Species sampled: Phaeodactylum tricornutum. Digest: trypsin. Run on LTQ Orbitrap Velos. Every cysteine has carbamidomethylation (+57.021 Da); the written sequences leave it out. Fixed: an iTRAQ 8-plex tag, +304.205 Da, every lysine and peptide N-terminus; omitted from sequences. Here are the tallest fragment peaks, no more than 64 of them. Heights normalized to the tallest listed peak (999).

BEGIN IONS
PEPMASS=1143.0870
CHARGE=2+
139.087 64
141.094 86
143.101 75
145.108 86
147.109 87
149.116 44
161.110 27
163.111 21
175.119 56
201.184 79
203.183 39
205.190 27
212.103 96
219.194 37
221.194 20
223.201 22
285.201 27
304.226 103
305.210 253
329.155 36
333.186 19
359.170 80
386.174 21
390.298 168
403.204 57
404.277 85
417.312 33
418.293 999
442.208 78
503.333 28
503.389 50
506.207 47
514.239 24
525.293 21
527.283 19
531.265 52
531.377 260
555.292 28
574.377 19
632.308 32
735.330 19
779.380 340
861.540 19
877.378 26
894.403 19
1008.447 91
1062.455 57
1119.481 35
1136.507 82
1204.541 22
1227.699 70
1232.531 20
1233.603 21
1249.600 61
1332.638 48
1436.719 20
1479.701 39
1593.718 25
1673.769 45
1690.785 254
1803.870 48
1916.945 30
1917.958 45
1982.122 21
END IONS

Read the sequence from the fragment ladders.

Precursor m/z 1143.0870 at 2+ works out to 2284.159 Da neutral mass.

y ions: C-terminus first, starting mass water plus a proton (19.018):
y1 175.119: +156.101 = R
y? 403.204: +228.085 = perhaps M + P, or N + N (order unknown)
y? 531.265: +128.061 = Q
y? 632.308: +101.043 = T
y? 779.380: +147.072 = F
y? 894.403: +115.023 = D
y? 1008.447: +114.044 = a mass that would fit N, or G + G
y? 1136.507: +128.060 = Q
y? 1249.600: +113.093 = L/I
Difference between MH+ and the last y ion: 1035.57 = a gap of unknown composition

We read the b series from the N-terminus, starting from a proton (1.007):
b1 418.293: +417.286 = L/I with the terminal +304.21
b2 531.377: +113.084 = L/I

The complement of y 1249.600 lies 505.20 from b 531.377: a gap of unknown composition

Result: LL[505.20 Da]LQ[114.044 Da]DFTQ[228.085 Da]R, incomplete where a mass is shown. Mass does not tell L from I, so L stands for either.

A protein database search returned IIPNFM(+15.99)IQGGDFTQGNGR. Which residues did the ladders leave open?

505.20 = PNFM(+15.99) (calculated 505.200)
114.044 = GG (calculated 114.043)
228.085 = GNG (calculated 228.086)
Whole peptide: calculated 2284.158 Da, measured 2284.159.

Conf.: near certain, 99%
Fragment matches: [(175.119, "y1"), (212.103, "int. PN"), (305.210, "whole tag"), (329.155, "y3-17"), (359.170, "int. PNF"), (386.174, "y4-17"), (390.298, "a1"), (403.204, "y4"), (418.293, "b1"), (503.389, "a2"), (506.207, "int. PNFM(+15.99)"), (514.239, "y5-17"), (531.265, "y5"), (531.377, "b2"), (632.308, "y6"), (779.380, "y7"), (877.378, "y8-17"), (894.403, "y8"), (1008.447, "y10"), (1119.481, "y11-17"), (1136.507, "y11"), (1249.600, "y12"), (1479.701, "y14-64"), (1690.785, "y16-64"), (1803.870, "y17-64")]